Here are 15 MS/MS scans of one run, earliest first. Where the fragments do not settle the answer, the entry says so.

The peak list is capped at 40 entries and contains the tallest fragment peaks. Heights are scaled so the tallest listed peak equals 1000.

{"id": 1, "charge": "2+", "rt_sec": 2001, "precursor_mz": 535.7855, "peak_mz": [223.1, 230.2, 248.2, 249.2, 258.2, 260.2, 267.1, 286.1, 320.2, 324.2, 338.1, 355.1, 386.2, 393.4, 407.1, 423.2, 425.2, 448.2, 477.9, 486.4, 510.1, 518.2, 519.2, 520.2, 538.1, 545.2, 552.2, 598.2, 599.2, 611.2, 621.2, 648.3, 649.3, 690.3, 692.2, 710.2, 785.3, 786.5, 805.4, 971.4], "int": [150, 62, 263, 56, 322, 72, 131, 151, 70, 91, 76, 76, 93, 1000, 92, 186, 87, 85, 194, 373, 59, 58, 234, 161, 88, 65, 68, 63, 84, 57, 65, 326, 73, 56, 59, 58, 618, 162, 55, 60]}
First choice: VWHEASITK - almost certain
Theoretical neutral mass: 1069.5556 Da
Explained intensity: 69%
Protein match: Probable adenylyl-sulfate kinase (cysC, O34577)
Precursor neutral mass: 1069.556 Da
Marked peaks: 248.2 -> y2+ +TK; 448.2 -> y4+ +SI; 519.2 -> y5+ +A; 260.2 -> y5++; 648.3 -> y6+ +E; 785.3 -> y7+ +H; 393.4 -> y7++; 971.4 -> y8+ +W; 486.4 -> y8++; 286.1 -> b2+ +VW; 423.2 -> b3+ +H; 552.2 -> b4+ +E; 710.2 -> b6+ +AS; 230.2 -> y2-H2O+; 692.2 -> b6-H2O+; 805.4 -> b7-H2O+; 258.2 -> a2+; 649.3 -> y6+ isotope; 786.5 -> y7+ isotope

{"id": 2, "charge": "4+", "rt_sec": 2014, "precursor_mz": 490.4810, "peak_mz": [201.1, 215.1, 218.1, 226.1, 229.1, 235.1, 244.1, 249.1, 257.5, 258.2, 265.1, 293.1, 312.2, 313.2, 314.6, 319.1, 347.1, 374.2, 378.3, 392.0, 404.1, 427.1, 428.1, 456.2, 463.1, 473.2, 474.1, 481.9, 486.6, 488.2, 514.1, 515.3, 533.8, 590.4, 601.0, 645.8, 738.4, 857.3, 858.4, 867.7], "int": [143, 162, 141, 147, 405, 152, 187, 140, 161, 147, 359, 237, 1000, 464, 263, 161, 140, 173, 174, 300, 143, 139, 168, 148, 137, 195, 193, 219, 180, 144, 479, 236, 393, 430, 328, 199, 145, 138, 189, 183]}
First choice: WC[+57.0215]GAN[+0.9840]GIDKVETLSDHR - highly likely
Theoretical neutral mass: 1957.8952 Da
Explained intensity: 28%
Protein match: Thiol peroxidase (tpx, P80864)
Precursor neutral mass: 1957.895 Da
Marked peaks: 312.2 -> y2+ +HR; 427.1 -> y3+ +D; 514.1 -> y4+ +S; 347.1 -> b2+ +WC[+57.0215]; 404.1 -> b3+ +G; 590.4 -> b5+ +AN[+0.9840]; 319.1 -> a2+; 857.3 -> y7+ or b8-H2O+

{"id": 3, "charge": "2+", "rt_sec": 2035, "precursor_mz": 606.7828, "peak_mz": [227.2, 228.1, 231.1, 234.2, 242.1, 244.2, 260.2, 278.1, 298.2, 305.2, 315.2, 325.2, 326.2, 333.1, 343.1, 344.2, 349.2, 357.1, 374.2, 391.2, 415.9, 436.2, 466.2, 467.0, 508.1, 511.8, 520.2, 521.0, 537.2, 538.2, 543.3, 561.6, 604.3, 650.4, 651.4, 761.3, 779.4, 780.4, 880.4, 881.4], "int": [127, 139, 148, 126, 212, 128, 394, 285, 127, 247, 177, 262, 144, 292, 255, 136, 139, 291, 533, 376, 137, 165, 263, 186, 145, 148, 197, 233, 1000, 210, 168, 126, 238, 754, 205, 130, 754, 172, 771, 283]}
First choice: N[+0.9840]GC[+57.0215]TEIYNLK - almost certain
Theoretical neutral mass: 1211.5492 Da
Explained intensity: 56%
Protein match: Uncharacterized protein YqhL (yqhL, P54510)
Precursor neutral mass: 1211.551 Da
Marked peaks: 260.2 -> y2+ +LK; 374.2 -> y3+ +N; 537.2 -> y4+ +Y; 650.4 -> y5+ +I; 779.4 -> y6+ +E; 880.4 -> y7+ +T; 521.0 -> y8++ +C[+57.0215]; 333.1 -> b3+ +N[+0.9840]GC[+57.0215]; 242.1 -> y2-H2O+; 520.2 -> y4-NH3+; 538.2 -> y4+ isotope; 651.4 -> y5+ isotope; 780.4 -> y6+ isotope; 881.4 -> y7+ isotope

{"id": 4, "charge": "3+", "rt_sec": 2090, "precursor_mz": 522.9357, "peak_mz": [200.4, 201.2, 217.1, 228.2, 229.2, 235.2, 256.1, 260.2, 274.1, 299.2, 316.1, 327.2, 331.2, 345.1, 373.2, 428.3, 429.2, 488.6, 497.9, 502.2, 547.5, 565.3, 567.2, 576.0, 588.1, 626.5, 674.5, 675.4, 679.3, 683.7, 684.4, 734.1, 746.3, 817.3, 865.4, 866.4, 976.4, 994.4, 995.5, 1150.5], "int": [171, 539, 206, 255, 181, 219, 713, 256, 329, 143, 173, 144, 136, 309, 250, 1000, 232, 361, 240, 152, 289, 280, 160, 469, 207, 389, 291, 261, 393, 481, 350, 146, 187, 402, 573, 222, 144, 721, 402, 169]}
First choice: SIDTGVEWNHPALK - almost certain
Theoretical neutral mass: 1565.7838 Da
Explained intensity: 58%
Protein match: Bacillopeptidase F (bpr, P16397)
Precursor neutral mass: 1565.785 Da
Marked peaks: 260.2 -> y2+ +LK; 331.2 -> y3+ +A; 428.3 -> y4+ +P; 565.3 -> y5+ +H; 679.3 -> y6+ +N; 865.4 -> y7+ +W; 994.4 -> y8+ +E; 497.9 -> y8++; 547.5 -> y9++ +V; 1150.5 -> y10+ +G; 576.0 -> y10++; 626.5 -> y11++ +T; 683.7 -> y12++ +D; 201.2 -> b2+ +SI; 316.1 -> b3+ +D; 976.4 -> y8-H2O+; 567.2 -> y10-NH3++ or y10-H2O++; 429.2 -> y4+ isotope; 866.4 -> y7+ isotope; 995.5 -> y8+ isotope

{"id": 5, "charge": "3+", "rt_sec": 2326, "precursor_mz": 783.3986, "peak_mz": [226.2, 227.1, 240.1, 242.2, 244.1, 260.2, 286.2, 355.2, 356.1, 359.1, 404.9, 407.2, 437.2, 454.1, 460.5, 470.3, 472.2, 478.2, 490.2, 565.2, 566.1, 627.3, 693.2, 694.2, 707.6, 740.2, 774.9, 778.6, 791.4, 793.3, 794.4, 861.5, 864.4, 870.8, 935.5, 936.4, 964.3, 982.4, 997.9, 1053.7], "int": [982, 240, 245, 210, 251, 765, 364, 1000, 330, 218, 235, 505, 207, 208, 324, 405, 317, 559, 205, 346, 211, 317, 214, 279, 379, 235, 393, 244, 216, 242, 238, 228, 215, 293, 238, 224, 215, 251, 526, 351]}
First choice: PKEPTTHQYDTDAATTIAFLK - almost certain
Theoretical neutral mass: 2347.1696 Da
Explained intensity: 54%
Protein match: Xylose isomerase (xylA, P0CI80)
Precursor neutral mass: 2347.174 Da
Marked peaks: 260.2 -> y2+ +LK; 407.2 -> y3+ +F; 478.2 -> y4+ +A; 240.1 -> y4++; 793.3 -> y7+ +TTI; 864.4 -> y8+ +A; 935.5 -> y9+ +A; 997.9 -> y18++; 226.2 -> b2+ +PK; 355.2 -> b3+ +E; 791.4 -> b7+; 460.5 -> b8++ +Q; 707.6 -> b12++; 778.6 -> b14++ +AA; 242.2 -> y2-H2O+; 870.8 -> b16-NH3++ or b16-H2O++; 356.1 -> b3+ isotope

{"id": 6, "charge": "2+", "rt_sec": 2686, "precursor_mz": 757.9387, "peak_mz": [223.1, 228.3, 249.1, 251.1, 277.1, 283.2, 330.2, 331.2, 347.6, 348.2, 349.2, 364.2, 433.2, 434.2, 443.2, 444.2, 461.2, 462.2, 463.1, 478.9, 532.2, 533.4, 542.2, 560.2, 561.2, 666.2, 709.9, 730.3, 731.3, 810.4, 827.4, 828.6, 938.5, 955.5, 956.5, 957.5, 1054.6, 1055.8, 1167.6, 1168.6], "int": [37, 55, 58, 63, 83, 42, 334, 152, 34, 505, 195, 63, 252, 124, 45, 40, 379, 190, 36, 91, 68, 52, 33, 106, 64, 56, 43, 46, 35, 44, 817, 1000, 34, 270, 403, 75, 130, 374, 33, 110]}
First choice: PSYLVKPGQTIGVR - almost certain
Theoretical neutral mass: 1513.8617 Da
Explained intensity: 47%
Protein match: Small ribosomal subunit protein uS4 (rpsD, P21466)
Precursor neutral mass: 1513.863 Da
Marked peaks: 730.3 -> y7+; 827.4 -> y8+ +P; 955.5 -> y9+ +K; 1054.6 -> y10+ +V; 666.2 -> y12++ +YL; 348.2 -> b3+ +PSY; 461.2 -> b4+ +L; 560.2 -> b5+ +V; 810.4 -> y8-NH3+; 938.5 -> y9-NH3+; 330.2 -> b3-H2O+; 443.2 -> b4-H2O+; 542.2 -> b5-H2O+; 433.2 -> a4+; 532.2 -> a5+

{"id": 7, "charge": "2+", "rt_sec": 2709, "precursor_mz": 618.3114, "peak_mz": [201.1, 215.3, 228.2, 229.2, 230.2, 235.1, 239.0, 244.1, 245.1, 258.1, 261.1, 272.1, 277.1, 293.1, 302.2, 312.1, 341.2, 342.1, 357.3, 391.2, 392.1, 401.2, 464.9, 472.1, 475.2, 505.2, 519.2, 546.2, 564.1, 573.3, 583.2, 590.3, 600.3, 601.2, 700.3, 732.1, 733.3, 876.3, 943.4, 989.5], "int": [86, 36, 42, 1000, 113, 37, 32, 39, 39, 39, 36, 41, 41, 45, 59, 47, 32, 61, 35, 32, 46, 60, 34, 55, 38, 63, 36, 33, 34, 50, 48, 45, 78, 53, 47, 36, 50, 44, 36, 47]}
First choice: VTEAYEGGSLPL - more likely than not
Precursor neutral mass: 1234.608 Da
Marked peaks: 229.2 -> y2+ +PL; 342.1 -> y3+ +L; 201.1 -> b2+ +VT; 401.2 -> b4+ +EA; 312.1 -> b3-H2O+; 546.2 -> b5-H2O+; 876.3 -> b9-H2O+; 989.5 -> b10-H2O+; 302.2 -> a3+

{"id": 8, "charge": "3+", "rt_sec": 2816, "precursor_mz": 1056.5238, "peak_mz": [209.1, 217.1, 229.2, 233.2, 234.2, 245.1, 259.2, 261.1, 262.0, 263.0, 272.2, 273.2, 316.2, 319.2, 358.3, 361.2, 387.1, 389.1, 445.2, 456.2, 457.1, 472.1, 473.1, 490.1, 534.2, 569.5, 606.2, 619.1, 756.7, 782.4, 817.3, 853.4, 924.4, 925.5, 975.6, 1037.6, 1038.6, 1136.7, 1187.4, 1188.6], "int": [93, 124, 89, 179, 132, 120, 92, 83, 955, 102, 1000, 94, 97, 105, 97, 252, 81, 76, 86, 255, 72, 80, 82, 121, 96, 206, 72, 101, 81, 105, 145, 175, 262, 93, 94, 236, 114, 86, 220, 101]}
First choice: FNVEEPASEQHIDAGGYDAVIAANVLHATK via the M+1 peak - highly likely
Theoretical neutral mass: 3165.5367 Da
Explained intensity: 50%
Protein match: Polyketide synthase PksR (pksR, O31784)
Precursor neutral mass: 3166.550 Da (M+1 peak)
Marked peaks: 319.2 -> y3+ +ATK; 456.2 -> y4+ +H; 782.4 -> y7+ +NVL; 853.4 -> y8+ +A; 924.4 -> y9+ +A; 1037.6 -> y10+ +I; 1136.7 -> y11+ +V; 534.2 -> y16+++; 262.0 -> b2+ +FN; 361.2 -> b3+ +V; 490.1 -> b4+ +E; 619.1 -> b5+ +E; 245.1 -> b2-NH3+; 472.1 -> b4-H2O+; 473.1 -> b4-NH3+; 457.1 -> y4+ isotope; 925.5 -> y9+ isotope; 1038.6 -> y10+ isotope

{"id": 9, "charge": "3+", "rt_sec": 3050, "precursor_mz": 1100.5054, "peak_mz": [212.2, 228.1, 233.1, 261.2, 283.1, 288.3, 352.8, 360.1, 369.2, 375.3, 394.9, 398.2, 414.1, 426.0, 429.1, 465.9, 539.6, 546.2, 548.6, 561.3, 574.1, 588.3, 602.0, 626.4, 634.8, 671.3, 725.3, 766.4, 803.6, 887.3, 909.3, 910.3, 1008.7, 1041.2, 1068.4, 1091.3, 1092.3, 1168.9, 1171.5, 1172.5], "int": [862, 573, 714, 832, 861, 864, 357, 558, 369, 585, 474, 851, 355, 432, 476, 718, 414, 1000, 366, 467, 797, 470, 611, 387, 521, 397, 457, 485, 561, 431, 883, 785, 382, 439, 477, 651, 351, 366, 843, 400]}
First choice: AGVM[+15.9949]WQDGSRNPNPNADGFPYVFTDEELR via the M+1 peak - highly likely
Theoretical neutral mass: 3297.4785 Da
Explained intensity: 30%
Protein match: Uncharacterized carboxylesterase nap (nap, P96688)
Precursor neutral mass: 3298.494 Da (M+1 peak)
Marked peaks: 288.3 -> y2+ +LR; 546.2 -> y4+ +EE; 909.3 -> y7+ +FTD; 1008.7 -> y8+ +V; 1171.5 -> y9+ +Y; 887.3 -> y15++; 1041.2 -> y18++ +PNP; 228.1 -> b3+ +AGV; 375.3 -> b4+ +M[+15.9949]; 561.3 -> b5+ +W; 1172.5 -> y9+ isotope

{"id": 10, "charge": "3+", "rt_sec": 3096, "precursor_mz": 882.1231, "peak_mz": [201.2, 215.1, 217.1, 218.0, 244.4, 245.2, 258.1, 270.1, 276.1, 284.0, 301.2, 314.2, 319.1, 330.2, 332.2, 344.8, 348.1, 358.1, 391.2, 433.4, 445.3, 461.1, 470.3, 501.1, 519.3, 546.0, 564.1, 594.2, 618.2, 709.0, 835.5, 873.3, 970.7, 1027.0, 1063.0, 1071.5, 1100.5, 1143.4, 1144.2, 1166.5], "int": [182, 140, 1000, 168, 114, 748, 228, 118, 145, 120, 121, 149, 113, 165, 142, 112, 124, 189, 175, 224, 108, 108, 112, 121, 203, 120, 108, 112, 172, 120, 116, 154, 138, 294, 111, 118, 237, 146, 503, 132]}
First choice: LMISFLEEAGHHIAAYEIVKDEK via the M+1 peak - highly likely
Theoretical neutral mass: 2642.3414 Da
Explained intensity: 51%
Protein match: Molybdenum cofactor biosynthesis protein B (moaB, O34457)
Precursor neutral mass: 2643.347 Da (M+1 peak)
Marked peaks: 276.1 -> y2+ +EK; 391.2 -> y3+ +D; 519.3 -> y4+ +K; 618.2 -> y5+ +V; 1027.0 -> y18++; 1100.5 -> y19++ +F; 1143.4 -> y20++ +S; 245.2 -> b2+ +LM; 358.1 -> b3+ +I; 445.3 -> b4+ +S; 1063.0 -> b19++; 258.1 -> y2-H2O+; 217.1 -> a2+; 330.2 -> a3+

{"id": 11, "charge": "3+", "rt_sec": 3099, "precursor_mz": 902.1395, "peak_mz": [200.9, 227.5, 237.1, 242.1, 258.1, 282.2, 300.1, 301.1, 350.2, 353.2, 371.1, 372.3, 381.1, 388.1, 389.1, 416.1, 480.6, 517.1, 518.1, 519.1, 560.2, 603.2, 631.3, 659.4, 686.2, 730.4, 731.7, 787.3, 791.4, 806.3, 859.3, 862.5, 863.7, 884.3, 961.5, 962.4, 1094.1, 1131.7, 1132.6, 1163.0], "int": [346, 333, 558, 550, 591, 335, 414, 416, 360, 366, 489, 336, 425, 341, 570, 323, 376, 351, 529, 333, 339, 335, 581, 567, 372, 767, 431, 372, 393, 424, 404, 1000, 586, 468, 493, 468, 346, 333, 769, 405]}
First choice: APIVHIVWNDSTYDMVAFQQLKK via the M+1 peak - highly likely
Theoretical neutral mass: 2702.3890 Da
Explained intensity: 26%
Protein match: Acetolactate synthase (alsS, Q04789)
Precursor neutral mass: 2703.397 Da (M+1 peak)
Marked peaks: 388.1 -> y3+ +LKK; 791.4 -> y6+ +FQQ; 862.5 -> y7+ +A; 961.5 -> y8+ +V; 282.2 -> b3+ +API; 381.1 -> b4+ +V; 631.3 -> b6+ +HI; 730.4 -> b7+ +V; 806.3 -> b14++

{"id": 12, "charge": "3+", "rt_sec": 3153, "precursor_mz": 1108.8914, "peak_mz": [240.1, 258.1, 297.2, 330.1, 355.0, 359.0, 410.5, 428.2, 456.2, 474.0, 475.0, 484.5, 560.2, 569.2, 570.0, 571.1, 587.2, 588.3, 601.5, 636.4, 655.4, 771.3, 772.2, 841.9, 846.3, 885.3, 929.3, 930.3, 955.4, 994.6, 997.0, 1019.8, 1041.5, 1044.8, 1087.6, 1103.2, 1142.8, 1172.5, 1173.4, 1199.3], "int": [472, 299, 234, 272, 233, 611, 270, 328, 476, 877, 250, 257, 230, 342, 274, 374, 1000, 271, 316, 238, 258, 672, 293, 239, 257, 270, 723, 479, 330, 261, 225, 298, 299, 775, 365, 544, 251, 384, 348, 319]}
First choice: KETDLPIMLNVSM[+15.9949]HEQGVLQDGTPLSDALR via the M+1 peak - less likely; else KETDLPIMLN[+0.9840]VSM[+15.9949]HEQGVLQDGTPLSDALR - less likely; else KETDLPIMLNVSM[+15.9949]HEQGVLQ[+0.9840]DGTPLSDALR - less likely; else KETDLPIM[+15.9949]LNVSMHEQGVLQDGTPLSDALR via the M+1 peak - less likely
Precursor neutral mass: 3323.652 Da (M+1 peak)
Marked peaks (first sequence): 771.3 -> y7+; 929.3 -> y9+ +GT; 1172.5 -> y11+ +QD; 258.1 -> b2+ +KE; 587.2 -> b5+ +TDL; 1041.5 -> b9+; 1019.8 -> b18++; 240.1 -> b2-H2O+; 359.0 -> y3+ or b3+; 474.0 -> y4+ or b4+; 588.3 -> b5+ isotope; 772.2 -> y7+ isotope; 930.3 -> y9+ isotope; 1173.4 -> y11+ isotope

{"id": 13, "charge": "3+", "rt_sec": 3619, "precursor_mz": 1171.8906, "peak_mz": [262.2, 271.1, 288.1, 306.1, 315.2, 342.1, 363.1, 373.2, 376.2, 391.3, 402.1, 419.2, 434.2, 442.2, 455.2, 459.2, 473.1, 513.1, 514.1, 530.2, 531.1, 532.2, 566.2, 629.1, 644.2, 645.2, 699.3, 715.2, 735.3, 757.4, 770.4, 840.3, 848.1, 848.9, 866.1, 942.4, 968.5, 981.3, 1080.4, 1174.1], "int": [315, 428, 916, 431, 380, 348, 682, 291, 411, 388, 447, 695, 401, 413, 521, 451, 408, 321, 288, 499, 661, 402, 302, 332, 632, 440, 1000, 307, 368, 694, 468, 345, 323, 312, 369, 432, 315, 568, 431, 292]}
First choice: DSGASLLLTQPGC[+57.0215]SAPNFSGETLEVDMTSLASEK via the M+1 peak - highly likely
Theoretical neutral mass: 3511.6334 Da
Explained intensity: 28%
Protein match: Plipastatin synthase subunit A (ppsA, P39845)
Precursor neutral mass: 3512.650 Da (M+1 peak)
Marked peaks: 363.1 -> y3+ +SEK; 434.2 -> y4+ +A; 735.3 -> y7+ +TSL; 981.3 -> y9+ +DM; 1080.4 -> y10+ +V; 531.1 -> b6+; 644.2 -> b7+ +L; 757.4 -> b8+ +L; 513.1 -> b6-H2O+; 840.3 -> b9-H2O+

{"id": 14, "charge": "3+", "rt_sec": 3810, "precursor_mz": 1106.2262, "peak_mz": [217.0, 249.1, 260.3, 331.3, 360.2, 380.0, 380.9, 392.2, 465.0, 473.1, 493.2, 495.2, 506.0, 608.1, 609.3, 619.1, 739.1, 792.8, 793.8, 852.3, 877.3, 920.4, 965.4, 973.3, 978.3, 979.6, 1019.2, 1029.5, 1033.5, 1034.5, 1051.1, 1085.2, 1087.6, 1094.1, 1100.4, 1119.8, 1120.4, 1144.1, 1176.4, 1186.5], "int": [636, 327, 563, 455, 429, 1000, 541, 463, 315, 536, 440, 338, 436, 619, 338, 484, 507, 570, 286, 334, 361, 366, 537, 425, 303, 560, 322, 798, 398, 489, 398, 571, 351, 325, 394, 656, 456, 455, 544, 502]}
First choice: TDYIDMLLIHRPDPLM[+15.9949]DPEGVAEAFQALK via the M+2 peak - highly likely
Theoretical neutral mass: 3313.6363 Da
Explained intensity: 31%
Protein match: Uncharacterized oxidoreductase YcsN (ycsN, P42972)
Precursor neutral mass: 3315.657 Da (M+2 peak)
Marked peaks: 260.3 -> y2+ +LK; 331.3 -> y3+ +A; 877.3 -> y8+; 1033.5 -> y10+ +GV; 217.0 -> b2+ +TD; 380.0 -> b3+ +Y; 493.2 -> b4+ +I; 608.1 -> b5+ +D; 739.1 -> b6+ +M; 852.3 -> b7+ +L; 965.4 -> b8+ +L

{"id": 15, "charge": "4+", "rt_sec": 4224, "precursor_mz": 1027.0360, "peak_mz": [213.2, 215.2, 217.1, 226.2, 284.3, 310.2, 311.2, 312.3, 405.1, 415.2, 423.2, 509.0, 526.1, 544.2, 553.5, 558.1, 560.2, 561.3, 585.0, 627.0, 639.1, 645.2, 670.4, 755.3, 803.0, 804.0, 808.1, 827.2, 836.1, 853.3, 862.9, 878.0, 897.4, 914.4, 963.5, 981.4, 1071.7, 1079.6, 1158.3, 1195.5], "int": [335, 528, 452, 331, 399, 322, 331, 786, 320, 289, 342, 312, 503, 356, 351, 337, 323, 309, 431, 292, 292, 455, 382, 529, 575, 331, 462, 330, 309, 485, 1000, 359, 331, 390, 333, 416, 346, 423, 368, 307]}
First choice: LTLSELQGGSFTITNGGTFGSLMSTPILN[+0.9840]SPQVGILGMHK - about even; else LTLSELQGGSFTITNGGTFGSLMSTPILNSPQVGILGMHK via the M+1 peak - less likely; else LTLSELQGGSFTITN[+0.9840]GGTFGSLMSTPILNSPQVGILGMHK - less likely; else LTLSELQGGSFTITNGGTFGSLMSTPILNSPQ[+0.9840]VGILGMHK - less likely
Precursor neutral mass: 4104.115 Da
Marked peaks (first sequence): 284.3 -> y2+ +HK; 585.0 -> y5+ +LGM; 755.3 -> y7+ +GI; 1079.6 -> y10+ +PQV; 803.0 -> y15++; 215.2 -> b2+ +LT; 544.2 -> b5+ +LSE; 639.1 -> b6-H2O+; 415.2 -> y3+ or b4+

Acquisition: Sample: Bacillus subtilis subsp. subtilis NCIB 3610 = ATCC 6051 = DSM 10. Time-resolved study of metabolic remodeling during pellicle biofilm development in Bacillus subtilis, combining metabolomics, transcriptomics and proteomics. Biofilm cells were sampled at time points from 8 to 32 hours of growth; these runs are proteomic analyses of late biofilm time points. The sample: strain: NCIB 3610; material: pellicle biofilm cells; time: 28 h. The sample was digested using trypsin. Fragmentation was carried out by HCD. Low-resolution MS/MS; allow 0.5 m/z on fragment masses.